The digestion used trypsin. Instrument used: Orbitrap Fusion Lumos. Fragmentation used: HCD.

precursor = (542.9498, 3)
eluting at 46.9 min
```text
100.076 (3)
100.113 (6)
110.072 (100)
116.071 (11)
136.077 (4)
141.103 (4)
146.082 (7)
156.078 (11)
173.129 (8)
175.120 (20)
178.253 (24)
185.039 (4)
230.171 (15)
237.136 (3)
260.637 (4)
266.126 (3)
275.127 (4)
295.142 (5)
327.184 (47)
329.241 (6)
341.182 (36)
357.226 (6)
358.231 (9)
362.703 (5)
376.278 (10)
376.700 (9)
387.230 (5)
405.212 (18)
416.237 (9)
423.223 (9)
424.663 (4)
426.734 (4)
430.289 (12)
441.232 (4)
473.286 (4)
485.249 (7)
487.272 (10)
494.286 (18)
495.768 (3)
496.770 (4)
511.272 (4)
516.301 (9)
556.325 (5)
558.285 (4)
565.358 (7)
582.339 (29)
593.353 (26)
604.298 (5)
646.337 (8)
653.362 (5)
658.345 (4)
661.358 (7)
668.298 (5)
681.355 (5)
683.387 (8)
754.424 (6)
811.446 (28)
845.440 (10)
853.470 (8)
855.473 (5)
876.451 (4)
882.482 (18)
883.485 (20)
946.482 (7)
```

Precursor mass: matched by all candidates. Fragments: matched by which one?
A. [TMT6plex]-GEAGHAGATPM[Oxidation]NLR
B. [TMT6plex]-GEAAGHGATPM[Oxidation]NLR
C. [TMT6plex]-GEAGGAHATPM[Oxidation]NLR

Choice A, [TMT6plex]-GEAGHAGATPM[Oxidation]NLR. Matching b and y ions: 9 for A, 6 for B and 5 for C.

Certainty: very high
Fragment ions: 110.07 [Imm-H], 341.18 [b5++], 582.34 [y5-CH4SO], 811.45 [y8-CH4SO], 175.12 [y1], 883.49 [y9-CH4SO iso1], 405.21 [b7++], 882.48 [y9-CH4SO], 230.17 [whole tag], 487.27 [b3], 376.70 [b6++], 416.24 [b2], 646.34 [y5], 683.39 [y6-CH4SO], 946.48 [y9], 754.42 [y7-CH4SO], 604.30 [b11-H2O++], 653.36 [a5], 681.36 [b5], 266.13 [int(AGH)]